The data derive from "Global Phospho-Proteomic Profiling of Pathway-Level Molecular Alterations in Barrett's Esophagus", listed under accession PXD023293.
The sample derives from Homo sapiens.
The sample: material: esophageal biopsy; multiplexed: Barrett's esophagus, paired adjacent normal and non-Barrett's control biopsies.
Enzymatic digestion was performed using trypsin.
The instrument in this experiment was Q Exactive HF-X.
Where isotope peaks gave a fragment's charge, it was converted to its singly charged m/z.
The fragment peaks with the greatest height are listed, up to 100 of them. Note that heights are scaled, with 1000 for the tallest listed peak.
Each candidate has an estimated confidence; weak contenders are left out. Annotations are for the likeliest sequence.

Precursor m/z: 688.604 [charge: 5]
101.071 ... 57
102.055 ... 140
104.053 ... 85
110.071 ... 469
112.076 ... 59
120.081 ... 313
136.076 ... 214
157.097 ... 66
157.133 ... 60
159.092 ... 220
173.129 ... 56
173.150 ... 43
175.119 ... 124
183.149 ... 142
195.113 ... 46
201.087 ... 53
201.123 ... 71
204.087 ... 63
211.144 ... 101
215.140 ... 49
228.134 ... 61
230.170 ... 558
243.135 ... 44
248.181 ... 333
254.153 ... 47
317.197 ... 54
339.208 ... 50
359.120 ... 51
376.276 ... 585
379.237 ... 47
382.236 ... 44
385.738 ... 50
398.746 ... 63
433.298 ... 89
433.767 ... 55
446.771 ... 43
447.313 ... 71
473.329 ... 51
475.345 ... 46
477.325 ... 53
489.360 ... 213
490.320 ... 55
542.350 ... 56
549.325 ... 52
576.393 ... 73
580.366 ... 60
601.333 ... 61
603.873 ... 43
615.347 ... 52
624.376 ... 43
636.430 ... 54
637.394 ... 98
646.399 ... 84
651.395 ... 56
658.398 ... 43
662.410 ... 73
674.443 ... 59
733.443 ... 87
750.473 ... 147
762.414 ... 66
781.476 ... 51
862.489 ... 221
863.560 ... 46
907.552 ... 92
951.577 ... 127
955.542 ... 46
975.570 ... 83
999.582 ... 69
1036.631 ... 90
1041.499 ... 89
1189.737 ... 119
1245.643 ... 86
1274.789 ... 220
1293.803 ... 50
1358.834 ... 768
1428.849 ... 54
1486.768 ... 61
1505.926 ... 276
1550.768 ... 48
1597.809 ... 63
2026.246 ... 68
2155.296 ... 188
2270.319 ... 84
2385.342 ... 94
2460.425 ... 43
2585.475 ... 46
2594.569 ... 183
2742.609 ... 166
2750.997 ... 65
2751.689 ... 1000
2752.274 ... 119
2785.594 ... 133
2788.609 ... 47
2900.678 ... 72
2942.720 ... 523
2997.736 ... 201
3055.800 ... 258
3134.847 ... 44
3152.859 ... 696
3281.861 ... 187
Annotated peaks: 376.276 [y1], 433.298 [y2], 580.366 [y3], 1505.926 [y9], 2026.246 [y11], 2155.296 [y12], 2270.319 [y13], 2385.342 [y14], 2742.609 [y15], 2942.720 [y17], 3055.800 [y18], 3152.859 [y19], 3134.847 [y19-H2O], 102.055 [imm(E)], 104.053 [imm(M)], 120.081 [imm(F)], 136.076 [imm(Y)], 230.170 [whole tag]
ID: [+42.0106]-MLPLSIK[+229.1629]DDEYK[+229.1629]PPK[+229.1629]FNLFGK[+229.1629] (prob. 99%)
Molecular formula: C151[13C]16H264N30[15N]4O40S
Explained intensity: 34%
Protein: Zinc transporter 7 (SLC30A7, Q8NEW0)